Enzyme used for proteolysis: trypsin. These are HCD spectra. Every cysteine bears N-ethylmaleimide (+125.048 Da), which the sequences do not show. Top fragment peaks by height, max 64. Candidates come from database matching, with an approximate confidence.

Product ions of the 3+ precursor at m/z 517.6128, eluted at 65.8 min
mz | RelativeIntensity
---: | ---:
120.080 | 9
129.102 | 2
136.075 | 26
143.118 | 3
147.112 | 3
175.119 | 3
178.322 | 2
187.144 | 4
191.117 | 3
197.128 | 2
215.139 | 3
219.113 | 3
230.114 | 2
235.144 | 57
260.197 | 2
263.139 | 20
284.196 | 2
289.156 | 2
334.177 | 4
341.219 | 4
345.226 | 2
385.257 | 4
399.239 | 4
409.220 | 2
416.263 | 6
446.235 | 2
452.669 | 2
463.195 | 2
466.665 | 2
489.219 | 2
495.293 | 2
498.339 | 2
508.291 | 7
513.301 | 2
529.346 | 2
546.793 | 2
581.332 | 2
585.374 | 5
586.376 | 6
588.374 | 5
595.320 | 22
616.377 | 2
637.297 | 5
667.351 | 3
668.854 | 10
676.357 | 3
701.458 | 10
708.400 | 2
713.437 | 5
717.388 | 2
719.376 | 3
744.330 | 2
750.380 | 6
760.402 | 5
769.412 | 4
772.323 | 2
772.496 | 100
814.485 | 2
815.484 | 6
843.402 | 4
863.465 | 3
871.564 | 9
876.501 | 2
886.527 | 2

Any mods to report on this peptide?
No.

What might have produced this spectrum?
ITFPTDYPFKPPK
Estimated confidence: secure

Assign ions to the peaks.
136.075: imm(Y), 595.320: y10^2+, 668.854: y11^2+, 120.080: imm(F), 713.437: y6, 341.219: y3, 187.144: a2, 215.139: b2, 147.112: y1, 719.376: y12^2+, 446.235: y11^3+, 197.128: b2-H2O, 616.377: y5, 546.793: y9^2+, 129.102: y1-H2O, 876.501: y7